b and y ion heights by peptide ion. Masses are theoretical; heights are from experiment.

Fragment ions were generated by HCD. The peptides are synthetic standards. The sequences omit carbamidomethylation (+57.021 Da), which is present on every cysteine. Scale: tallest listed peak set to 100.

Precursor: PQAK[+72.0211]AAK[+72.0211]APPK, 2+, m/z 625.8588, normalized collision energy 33
147.113 7.13 <y1>; 226.119 34.67 <b2>; 244.166 21.73 <y2>; 297.156 16.35 <b3>
341.218 100.00 <y3>; 412.255 12.21 <y4>; 420.235 3.79 <b7^2>; 455.753 1.18 <b8^2>
497.272 12.18 <b4>; 513.303 0.91 <y9^2>; 568.309 11.69 <b5>; 577.332 1.82 <y10^2>
612.372 4.91 <y5>; 639.346 10.00 <b6>; 683.409 11.72 <y6>; 754.446 21.85 <y7>
839.462 7.31 <b7>; 910.499 11.13 <b8>; 954.562 12.85 <y8>; 1007.552 1.02 <b9>
1025.599 34.74 <y9>; 1153.658 5.43 <y10>

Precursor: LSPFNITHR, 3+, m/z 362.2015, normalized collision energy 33
156.593 3.08 <y2^2>; 175.119 100.00 <y1>; 201.123 22.52 <b2>; 207.116 2.60 <y3^2>
263.658 2.00 <y4^2>; 312.178 31.54 <y2>; 394.214 5.75 <y6^2>; 413.226 61.38 <y3>
442.741 3.63 <y7^2>; 526.310 39.01 <y4>; 640.353 94.92 <y5>; 787.421 75.93 <y6>

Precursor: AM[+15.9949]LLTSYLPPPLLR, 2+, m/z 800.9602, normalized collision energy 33
175.119 10.21 <y1>; 219.080 34.62 <b2>; 288.203 3.44 <y2>; 332.164 30.76 <b3>
445.248 3.41 <b4>; 498.340 2.93 <y4>; 595.393 9.17 <y5>; 692.445 100.00 <y6>
805.529 23.85 <y7>; 968.593 18.19 <y8>; 1055.625 23.95 <y9>; 1156.672 39.97 <y10>
1269.757 11.91 <y11>; 1382.841 7.78 <y12>

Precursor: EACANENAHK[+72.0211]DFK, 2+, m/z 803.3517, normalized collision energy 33
147.113 82.28 <y1>; 201.087 19.73 <b2>; 294.181 100.00 <y2>; 409.208 38.60 <y3>
409.214 38.60 <y6^2>; 609.324 95.70 <y4>; 623.297 18.32 <y10^2>; 746.383 59.62 <y5>
817.420 26.95 <y6>; 931.463 64.21 <y7>; 1060.506 42.58 <y8>; 1174.549 64.50 <y9>
1245.586 56.98 <y10>

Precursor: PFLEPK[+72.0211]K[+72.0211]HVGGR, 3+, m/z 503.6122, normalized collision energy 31
145.085 0.32 <y3^2>; 175.119 12.98 <y1>; 232.140 1.87 <y2>; 245.128 32.47 <b2>
263.148 3.49 <y5^2>; 289.162 18.04 <y3>; 358.213 8.04 <b3>; 363.206 2.21 <y6^2>
388.230 12.12 <y4>; 392.716 0.28 <b6^2>; 463.264 5.73 <y7^2>; 487.255 8.52 <b4>
511.791 100.00 <y8^2>; 525.289 16.17 <y5>; 561.303 0.80 <b8^2>; 576.312 2.68 <y9^2>
632.854 11.44 <y10^2>; 639.348 0.79 <b10^2>; 667.859 0.41 <b11^2>; 706.388 17.37 <y11^2>
725.405 9.22 <y6>; 784.424 0.79 <b6>; 925.521 2.02 <y7>; 984.540 0.11 <b7>
1022.574 24.80 <y8>; 1151.617 3.22 <y9>

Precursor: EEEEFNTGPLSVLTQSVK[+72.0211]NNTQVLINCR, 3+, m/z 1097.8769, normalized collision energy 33
175.119 57.08 <y1>; 259.092 100.00 <b2>; 388.135 42.60 <b3>; 517.178 30.76 <b4>
664.246 17.40 <b5>; 778.289 12.72 <b6>; 879.337 21.44 <b7>; 936.358 13.33 <b8>
1146.495 11.37 <b10>; 1178.636 5.44 <y20^2>; 1445.679 5.98 <b13>

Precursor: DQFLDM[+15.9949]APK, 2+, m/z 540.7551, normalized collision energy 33
147.113 16.37 <y1>; 244.166 100.00 <y2>; 315.203 18.64 <y3>; 391.161 3.26 <b3>
577.265 0.56 <y5>; 619.272 1.80 <b5>; 837.417 4.73 <y7>